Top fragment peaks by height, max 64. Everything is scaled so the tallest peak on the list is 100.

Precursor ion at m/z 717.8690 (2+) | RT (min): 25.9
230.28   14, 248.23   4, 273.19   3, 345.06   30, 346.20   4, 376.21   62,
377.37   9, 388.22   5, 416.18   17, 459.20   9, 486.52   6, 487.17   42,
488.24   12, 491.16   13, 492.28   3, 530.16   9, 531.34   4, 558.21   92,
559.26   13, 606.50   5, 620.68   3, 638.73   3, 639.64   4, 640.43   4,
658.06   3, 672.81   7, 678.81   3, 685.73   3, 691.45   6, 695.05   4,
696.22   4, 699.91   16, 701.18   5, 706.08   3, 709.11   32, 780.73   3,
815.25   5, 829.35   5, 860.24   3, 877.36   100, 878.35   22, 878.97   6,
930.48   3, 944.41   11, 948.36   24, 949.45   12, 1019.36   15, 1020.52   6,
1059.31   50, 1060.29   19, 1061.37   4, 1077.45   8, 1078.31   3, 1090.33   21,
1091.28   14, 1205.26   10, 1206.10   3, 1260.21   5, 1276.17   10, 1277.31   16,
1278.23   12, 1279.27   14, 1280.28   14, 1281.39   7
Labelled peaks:
mz,ion
877.36,y5
558.21,b4
376.21,y1
1059.31,b8
487.17,b3
709.11,p-H2O++
345.06,b1
948.36,y6
878.35,y5 isotope
1090.33,y8
1060.29,b8 isotope
416.18,b2
1019.36,y7
1091.28,y8 isotope
491.16,y2
559.26,b4 isotope
488.24,b3 isotope
949.45,y6 isotope
944.41,b7
459.20,a3
377.37,y1 isotope
1020.52,y7 isotope
388.22,a2
815.25,b6
930.48,y6-H2O
492.28,y2 isotope
860.24,y5-NH3
Peptide matches:
* (tmt)-DAAAPC(cam)EDK(tmt), 0.99
Modified residues: a TMT 6/10/11-plex tag on the N-terminus, carbamidomethylation on C6 and a TMT 6/10/11-plex tag on K9
Chemical formula: C54[13C]8H101N13[15N]2O21S
Calculated mass: 1433.7226 Da
Error: +0.6 ppm
Share of listed intensity explained: 73%
Bond coverage: 7 of 8
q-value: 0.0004
From protein: Junctional cadherin 5-associated protein (Jcad, Q5DTX6)
Protein's organism: Mus musculus

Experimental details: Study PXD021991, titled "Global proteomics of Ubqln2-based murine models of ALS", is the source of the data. The study's record names Homo sapiens and Mus musculus. Recorded for this sample: material: hippocampus; tmt channels: Ubqln2 knockout and wild type littermates mixed; method: TMT10-plex SPS-MS3, Orbitrap Fusion; fraction: 5. Digestion of the proteins employed trypsin. Fragmented using CID. Fragment masses are of low resolution, good to about 0.5 m/z.